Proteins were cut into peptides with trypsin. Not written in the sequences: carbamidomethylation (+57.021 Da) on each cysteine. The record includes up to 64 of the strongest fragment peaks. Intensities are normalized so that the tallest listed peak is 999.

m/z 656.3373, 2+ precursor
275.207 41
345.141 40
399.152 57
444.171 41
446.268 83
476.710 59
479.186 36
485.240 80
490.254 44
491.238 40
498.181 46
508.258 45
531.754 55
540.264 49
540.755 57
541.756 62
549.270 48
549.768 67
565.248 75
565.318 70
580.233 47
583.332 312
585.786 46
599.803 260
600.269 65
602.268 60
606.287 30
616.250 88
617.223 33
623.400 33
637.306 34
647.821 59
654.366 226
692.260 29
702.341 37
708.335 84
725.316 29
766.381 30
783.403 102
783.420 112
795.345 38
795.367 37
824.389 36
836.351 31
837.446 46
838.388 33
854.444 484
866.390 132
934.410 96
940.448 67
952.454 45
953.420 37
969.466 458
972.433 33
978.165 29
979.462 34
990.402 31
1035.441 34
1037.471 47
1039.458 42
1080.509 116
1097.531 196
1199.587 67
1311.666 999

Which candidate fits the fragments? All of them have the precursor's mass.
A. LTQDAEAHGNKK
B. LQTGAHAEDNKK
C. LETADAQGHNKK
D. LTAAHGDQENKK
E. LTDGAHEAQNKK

(A)

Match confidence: 0.99
Interpreted peaks: prec = 1311.666; y(8) = 854.444; y(9) = 969.466; y(5) = 583.332; y(11)++ = 599.803; y(6) = 654.366; y(10) = 1097.531; b(8) = 866.390; y(10)-NH3 = 1080.509; y(7) = 783.403; y(4) = 446.268; y(9)++ = 485.240; prec-NH3++ = 647.821; y(10)-NH3++ = 540.755; y(10)-H2O++ = 540.264; y(10)++ = 549.270; b(10) = 1037.471; y(9)-NH3 = 952.454; int(QDAE) = 444.171; y(2) = 275.207; int(TQD) = 345.141; y(7)-NH3 = 766.381